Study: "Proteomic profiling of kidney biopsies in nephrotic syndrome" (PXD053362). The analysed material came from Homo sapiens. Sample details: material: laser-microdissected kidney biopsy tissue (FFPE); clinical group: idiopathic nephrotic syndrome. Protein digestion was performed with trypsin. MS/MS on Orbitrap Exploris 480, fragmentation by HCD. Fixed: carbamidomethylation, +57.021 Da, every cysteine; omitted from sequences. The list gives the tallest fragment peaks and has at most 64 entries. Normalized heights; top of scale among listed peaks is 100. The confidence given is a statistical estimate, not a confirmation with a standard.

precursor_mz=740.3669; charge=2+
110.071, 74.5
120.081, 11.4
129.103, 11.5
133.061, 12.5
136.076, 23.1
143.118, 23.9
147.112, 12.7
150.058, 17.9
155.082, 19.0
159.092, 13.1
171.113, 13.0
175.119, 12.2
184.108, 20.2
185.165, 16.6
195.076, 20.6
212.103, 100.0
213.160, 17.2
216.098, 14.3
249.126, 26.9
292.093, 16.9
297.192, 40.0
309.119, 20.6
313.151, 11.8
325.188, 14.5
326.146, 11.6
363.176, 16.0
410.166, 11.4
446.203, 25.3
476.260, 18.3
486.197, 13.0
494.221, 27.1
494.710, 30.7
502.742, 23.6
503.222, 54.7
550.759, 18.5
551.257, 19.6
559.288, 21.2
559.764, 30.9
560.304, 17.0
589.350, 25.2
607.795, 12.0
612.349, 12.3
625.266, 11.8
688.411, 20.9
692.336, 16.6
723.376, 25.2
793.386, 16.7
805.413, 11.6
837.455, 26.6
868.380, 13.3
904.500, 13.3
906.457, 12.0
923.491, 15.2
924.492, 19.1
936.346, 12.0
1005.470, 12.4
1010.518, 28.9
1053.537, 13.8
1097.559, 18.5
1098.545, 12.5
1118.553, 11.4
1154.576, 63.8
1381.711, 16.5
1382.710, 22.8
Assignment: NPNTSEPQHLLVM
Match confidence: 0.99
Close rivals: none close
Formula: C63H102N18O21S
Calculated monoisotopic mass: 1478.7188 Da
Mass error: +0.3 ppm
Matched intensity: 57%
Cleavages seen: 9 of 12
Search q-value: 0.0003
Protein match: Sodium/potassium-transporting ATPase subunit alpha-1 (ATP1A1, P05023)
Specificity: one end was not made by the enzyme
Fragment assignments: 212.103 b2; 110.071 imm. H; 1154.576 y10; 503.222 b9++; 559.764 b10++; 494.710 b9-NH3++; 494.221 b9-H2O++; 249.126 y2; 837.455 y7; 723.376 y6-NH3; 688.411 int PQHLLV; 309.119 b3-NH3; 195.076 b2-NH3; 184.108 a2; 551.257 b10-NH3++; 550.759 b10-H2O++; 476.260 int PQHL; 150.058 y1; 213.160 int LV; 185.165 int LV-CO; 363.176 int PQH; 216.098 int NT; 1053.537 y9; 868.380 b8; 612.349 y5; 607.795 b11-NH3++; 313.151 int PNT; 625.266 b6-H2O; 326.146 b3; 410.166 b4-NH3